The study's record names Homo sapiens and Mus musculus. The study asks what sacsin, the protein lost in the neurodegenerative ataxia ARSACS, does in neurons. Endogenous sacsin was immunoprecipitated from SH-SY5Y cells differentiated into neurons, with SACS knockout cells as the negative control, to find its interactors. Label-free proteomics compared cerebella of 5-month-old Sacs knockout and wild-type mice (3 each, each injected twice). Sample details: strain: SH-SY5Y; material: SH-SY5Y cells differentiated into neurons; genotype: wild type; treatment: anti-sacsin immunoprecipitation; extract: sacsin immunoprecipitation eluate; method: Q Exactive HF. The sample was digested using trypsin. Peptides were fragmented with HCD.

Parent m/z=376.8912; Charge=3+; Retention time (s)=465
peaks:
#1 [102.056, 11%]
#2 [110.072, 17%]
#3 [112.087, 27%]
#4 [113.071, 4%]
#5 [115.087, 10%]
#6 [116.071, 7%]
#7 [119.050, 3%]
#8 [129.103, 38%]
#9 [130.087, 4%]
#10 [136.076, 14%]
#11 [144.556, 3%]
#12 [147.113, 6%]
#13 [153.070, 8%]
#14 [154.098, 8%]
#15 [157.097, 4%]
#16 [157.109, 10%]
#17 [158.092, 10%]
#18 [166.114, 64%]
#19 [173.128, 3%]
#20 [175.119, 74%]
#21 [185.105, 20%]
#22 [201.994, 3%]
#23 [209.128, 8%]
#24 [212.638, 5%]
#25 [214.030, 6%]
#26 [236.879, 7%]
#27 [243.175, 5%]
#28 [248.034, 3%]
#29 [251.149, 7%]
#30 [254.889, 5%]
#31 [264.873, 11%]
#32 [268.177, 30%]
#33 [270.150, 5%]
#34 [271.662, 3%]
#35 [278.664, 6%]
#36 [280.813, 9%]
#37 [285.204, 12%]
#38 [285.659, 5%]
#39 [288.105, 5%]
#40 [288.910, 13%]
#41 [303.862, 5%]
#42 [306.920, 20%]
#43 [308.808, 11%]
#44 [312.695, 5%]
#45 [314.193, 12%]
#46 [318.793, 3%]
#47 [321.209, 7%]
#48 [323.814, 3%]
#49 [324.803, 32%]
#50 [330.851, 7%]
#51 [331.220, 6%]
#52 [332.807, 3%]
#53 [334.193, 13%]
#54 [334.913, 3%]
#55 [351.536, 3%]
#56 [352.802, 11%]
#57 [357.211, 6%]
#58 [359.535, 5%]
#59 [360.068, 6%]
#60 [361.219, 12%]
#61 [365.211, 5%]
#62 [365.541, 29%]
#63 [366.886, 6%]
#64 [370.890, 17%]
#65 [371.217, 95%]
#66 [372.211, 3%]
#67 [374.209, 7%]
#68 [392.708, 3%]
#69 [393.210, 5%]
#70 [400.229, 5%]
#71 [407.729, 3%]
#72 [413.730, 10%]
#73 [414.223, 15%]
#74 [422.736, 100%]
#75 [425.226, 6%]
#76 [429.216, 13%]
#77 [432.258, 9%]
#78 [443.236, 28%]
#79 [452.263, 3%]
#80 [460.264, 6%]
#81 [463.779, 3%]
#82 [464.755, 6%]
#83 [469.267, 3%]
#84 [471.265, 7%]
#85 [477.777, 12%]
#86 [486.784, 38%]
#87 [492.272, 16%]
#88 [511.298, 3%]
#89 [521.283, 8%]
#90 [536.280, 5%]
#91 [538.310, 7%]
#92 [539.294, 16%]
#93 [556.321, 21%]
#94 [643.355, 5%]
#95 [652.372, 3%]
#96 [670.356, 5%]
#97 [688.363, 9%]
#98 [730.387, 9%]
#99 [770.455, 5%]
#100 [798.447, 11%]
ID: KRPSSLERR
P(correct): 99%
Runners-up: none close
Mods: none
Elemental formula: C46H85N19O14
Calculated monoisotopic mass: 1127.6523 Da
Mass error: -0.5 ppm
Explained intensity: 55%
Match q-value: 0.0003
Protein match: Filaggrin (FLG, P20930)
Protein's organism: Homo sapiens
Order taken from the database: none
Ions assigned: immonium E = 102.056, immonium R-NH3 = 112.087, y1-H2O = 157.109, y1-NH3 = 158.092, y2++ = 166.114, y1 = 175.119, b2-NH3 = 268.177, b5-NH3++ = 270.150, b5++ = 278.664, b2 = 285.204, y2-NH3 = 314.193, y2 = 331.220, y8+++ = 334.193, prec-H2O+++ = 370.890, prec-NH3+++ = 371.217, y6++ = 374.209, y7-H2O++ = 413.730, y7-NH3++ = 414.223, y7++ = 422.736, y3-NH3 = 443.236, b4-NH3 = 452.263, y3 = 460.264, b8-NH3++ = 469.267, b8++ = 477.777, y8-NH3++ = 492.272, b5-H2O = 538.310, b5-NH3 = 539.294, b5 = 556.321, y5-NH3 = 643.355, b6-NH3 = 652.372, internal PSSLER = 670.356, y6-NH3 = 730.387, a7 = 770.455, b7 = 798.447